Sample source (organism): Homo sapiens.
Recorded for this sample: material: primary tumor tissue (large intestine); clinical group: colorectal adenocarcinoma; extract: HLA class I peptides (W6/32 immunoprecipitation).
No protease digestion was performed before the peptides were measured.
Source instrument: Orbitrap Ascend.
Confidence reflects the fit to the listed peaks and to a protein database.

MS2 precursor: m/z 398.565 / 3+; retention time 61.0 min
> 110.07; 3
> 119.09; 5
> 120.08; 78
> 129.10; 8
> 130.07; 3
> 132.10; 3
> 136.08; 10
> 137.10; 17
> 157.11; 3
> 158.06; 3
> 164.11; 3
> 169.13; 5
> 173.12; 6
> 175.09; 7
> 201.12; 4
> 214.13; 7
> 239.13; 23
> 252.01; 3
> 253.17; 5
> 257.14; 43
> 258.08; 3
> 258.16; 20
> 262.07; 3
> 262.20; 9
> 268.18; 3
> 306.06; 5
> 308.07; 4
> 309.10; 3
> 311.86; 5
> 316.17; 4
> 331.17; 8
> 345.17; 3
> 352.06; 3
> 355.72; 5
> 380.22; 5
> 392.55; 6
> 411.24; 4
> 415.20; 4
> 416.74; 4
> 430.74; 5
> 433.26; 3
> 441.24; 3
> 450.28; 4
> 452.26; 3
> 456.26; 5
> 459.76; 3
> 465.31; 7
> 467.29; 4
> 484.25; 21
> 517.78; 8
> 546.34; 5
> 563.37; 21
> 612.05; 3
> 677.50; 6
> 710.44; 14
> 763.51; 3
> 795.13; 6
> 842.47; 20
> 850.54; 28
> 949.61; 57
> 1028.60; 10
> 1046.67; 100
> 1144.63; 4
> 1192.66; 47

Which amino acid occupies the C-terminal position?
Phenylalanine (F)

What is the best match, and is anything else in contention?
RTPEFLRKF (very high)

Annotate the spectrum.
immonium F at 120.08; b2 at 258.16; b5^2 at 316.17; y5^2 at 355.72; y6-H2O^2 at 411.24; y3-NH3 at 433.26; y3 at 450.28; a4 at 456.26; y7-H2O^2 at 459.76; b4 at 484.25; y4-NH3 at 546.34; y4 at 563.37; y5 at 710.44; b8 at 1028.60

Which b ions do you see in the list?
b2, b4, b5 and b8.

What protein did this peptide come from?
Elongation factor 1-gamma (EEF1G, P26641), residues 45 to 53.

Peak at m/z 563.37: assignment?
You are looking at y4 at m/z 563.37, which corresponds to the last 4 residues (LRKF), charge 1+.